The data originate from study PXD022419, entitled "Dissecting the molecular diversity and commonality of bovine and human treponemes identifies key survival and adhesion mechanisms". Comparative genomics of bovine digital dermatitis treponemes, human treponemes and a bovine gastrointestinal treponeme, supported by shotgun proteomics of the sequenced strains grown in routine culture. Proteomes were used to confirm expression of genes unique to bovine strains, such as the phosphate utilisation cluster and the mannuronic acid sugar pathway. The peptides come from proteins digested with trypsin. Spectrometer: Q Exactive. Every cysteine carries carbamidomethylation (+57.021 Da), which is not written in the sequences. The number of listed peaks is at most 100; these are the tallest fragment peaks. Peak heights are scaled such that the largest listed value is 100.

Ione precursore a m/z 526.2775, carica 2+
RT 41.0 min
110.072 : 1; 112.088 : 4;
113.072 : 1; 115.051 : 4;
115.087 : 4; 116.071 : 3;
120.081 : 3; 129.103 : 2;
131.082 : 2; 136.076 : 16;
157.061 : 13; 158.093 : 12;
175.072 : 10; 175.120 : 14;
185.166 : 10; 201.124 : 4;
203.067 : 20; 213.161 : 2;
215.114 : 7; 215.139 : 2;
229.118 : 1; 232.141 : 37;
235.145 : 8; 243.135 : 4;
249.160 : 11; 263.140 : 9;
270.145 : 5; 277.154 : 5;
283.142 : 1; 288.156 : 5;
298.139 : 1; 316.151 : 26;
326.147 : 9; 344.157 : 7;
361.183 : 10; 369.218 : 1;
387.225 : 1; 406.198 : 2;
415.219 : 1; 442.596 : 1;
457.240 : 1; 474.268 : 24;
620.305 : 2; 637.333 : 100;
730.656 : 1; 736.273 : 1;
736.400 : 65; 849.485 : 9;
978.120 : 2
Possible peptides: {"SDIVYIEGR": 0.99}
PTMs: none; Elemental formula: C46H74N12O16; Calculated mass: 1050.5346 Da; Error: +5.6 ppm; Share of listed intensity explained: 89%; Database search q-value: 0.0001; Observed mass: 1050.540 Da
Peak labels: 175.120 is y1 | 232.141 is y2 | 361.183 is y3 | 474.268 is y4 | 637.333 is y5 | 736.400 is y6 | 849.485 is y7 | 203.067 is b2 | 316.151 is b3 | 415.219 is b4 | 158.093 is y1-NH3 | 215.114 is y2-NH3 | 344.157 is y3-NH3 | 457.240 is y4-NH3 | 620.305 is y5-NH3 | 298.139 is b3-H2O | 175.072 is a2 | 288.156 is a3 | 387.225 is a4 | 185.166 is int(IV-CO) | 201.124 is int(DI-CO) | 213.161 is int(IV) | 215.139 is int(IE-CO) | 229.118 is int(DI) | 235.145 is int(VY-CO) | 243.135 is int(IE) | 249.160 is int(YI-CO) | 263.140 is int(VY) | 277.154 is int(YI) | 406.198 is int(YIE) | 112.088 is imm R-NH3 | 136.076 is imm Y